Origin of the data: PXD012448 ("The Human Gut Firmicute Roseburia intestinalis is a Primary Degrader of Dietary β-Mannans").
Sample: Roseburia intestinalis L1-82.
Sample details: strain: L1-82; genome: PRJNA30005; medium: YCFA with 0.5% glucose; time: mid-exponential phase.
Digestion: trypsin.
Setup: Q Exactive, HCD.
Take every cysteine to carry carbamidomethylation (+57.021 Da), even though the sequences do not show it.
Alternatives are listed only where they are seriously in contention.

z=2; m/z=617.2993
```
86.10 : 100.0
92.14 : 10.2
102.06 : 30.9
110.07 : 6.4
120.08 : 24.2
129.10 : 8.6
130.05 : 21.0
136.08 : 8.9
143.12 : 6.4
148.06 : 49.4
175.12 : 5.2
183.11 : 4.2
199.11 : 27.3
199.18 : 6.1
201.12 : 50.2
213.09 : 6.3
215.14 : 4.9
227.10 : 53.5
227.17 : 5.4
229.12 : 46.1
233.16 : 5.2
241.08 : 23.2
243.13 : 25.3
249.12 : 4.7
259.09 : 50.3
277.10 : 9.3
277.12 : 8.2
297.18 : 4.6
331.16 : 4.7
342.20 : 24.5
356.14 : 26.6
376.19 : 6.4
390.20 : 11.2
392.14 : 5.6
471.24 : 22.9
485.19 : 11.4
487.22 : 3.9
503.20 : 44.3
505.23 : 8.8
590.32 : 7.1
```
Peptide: DLIEFIPEEE [0.99]
Chemical formula: C56H84N10O21
Intensity explained: 84%
Bonds covered: 6 of 9
Precursor neutral mass: 1232.584 Da
Order taken from the database: D1-L2, F5-I6, P7-E8
Identified fragments:
```
86.10 : 100.0 = immonium L/I
92.14 : 10.2 = none
102.06 : 30.9 = immonium E
110.07 : 6.4 = none
120.08 : 24.2 = immonium F
129.10 : 8.6 = none
130.05 : 21.0 = y1-H2O
136.08 : 8.9 = none
143.12 : 6.4 = none
148.06 : 49.4 = y1
175.12 : 5.2 = none
183.11 : 4.2 = none
199.11 : 27.3 = int. PE-CO
199.18 : 6.1 = int. LI-CO
201.12 : 50.2 = a2
213.09 : 6.3 = none
215.14 : 4.9 = int. IE-CO
227.10 : 53.5 = int. PE
227.17 : 5.4 = int. LI
229.12 : 46.1 = b2
233.16 : 5.2 = none
241.08 : 23.2 = none
243.13 : 25.3 = int. IE
249.12 : 4.7 = int. EF-CO
259.09 : 50.3 = y2-H2O
277.10 : 9.3 = y2
277.12 : 8.2 = int. EF
297.18 : 4.6 = none
331.16 : 4.7 = none
342.20 : 24.5 = b3
356.14 : 26.6 = int. PEE
376.19 : 6.4 = none
390.20 : 11.2 = int. IEF
392.14 : 5.6 = none
471.24 : 22.9 = b4
485.19 : 11.4 = y4-H2O
487.22 : 3.9 = none
503.20 : 44.3 = y4
505.23 : 8.8 = none
590.32 : 7.1 = none
```